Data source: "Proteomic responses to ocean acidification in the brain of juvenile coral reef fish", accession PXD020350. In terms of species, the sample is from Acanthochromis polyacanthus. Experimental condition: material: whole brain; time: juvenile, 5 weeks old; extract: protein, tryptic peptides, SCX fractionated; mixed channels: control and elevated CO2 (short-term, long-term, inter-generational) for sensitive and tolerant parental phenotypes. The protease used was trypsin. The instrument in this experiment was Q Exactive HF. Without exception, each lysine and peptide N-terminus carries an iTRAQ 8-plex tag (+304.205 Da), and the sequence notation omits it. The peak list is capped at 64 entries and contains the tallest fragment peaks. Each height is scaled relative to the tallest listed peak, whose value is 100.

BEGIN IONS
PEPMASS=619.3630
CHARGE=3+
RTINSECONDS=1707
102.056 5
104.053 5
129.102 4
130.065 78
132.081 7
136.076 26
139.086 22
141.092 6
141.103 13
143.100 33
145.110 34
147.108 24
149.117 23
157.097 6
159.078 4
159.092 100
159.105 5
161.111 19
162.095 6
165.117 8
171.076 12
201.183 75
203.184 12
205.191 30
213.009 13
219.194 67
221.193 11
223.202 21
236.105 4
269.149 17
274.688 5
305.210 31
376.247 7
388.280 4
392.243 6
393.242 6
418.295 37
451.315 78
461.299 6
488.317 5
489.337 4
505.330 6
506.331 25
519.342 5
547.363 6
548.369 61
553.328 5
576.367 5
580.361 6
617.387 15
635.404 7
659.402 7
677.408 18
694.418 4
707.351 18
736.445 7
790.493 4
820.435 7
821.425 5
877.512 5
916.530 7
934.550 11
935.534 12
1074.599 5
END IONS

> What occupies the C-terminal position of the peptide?
Lysine, symbol K.

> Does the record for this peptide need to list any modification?
None to report.

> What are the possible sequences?
LTGTLSGWTSPK [high]

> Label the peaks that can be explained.
immonium W	159.092
y1	451.315
y2	548.369
b1	418.295
tag ion	305.210
b4	677.408
y3-H2O	617.387
b7	934.550
b4-H2O	659.402
y4	736.445
y3	635.404
b7-H2O	916.530
y2++	274.688
b2	519.342
b3	576.367
b6	877.512
b5	790.493

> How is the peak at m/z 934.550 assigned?
That's b7 at m/z 934.550, in other words the first 7 residues (LTGTLSG), charge 1+.

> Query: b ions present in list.
b1, b2, b3, b4, b5, b6 and b7.

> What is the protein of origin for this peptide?
Aconitate hydratase, mitochondrial (A0A3Q1FFW7), residues 236 to 247; it is shared, with other genes numbering 2.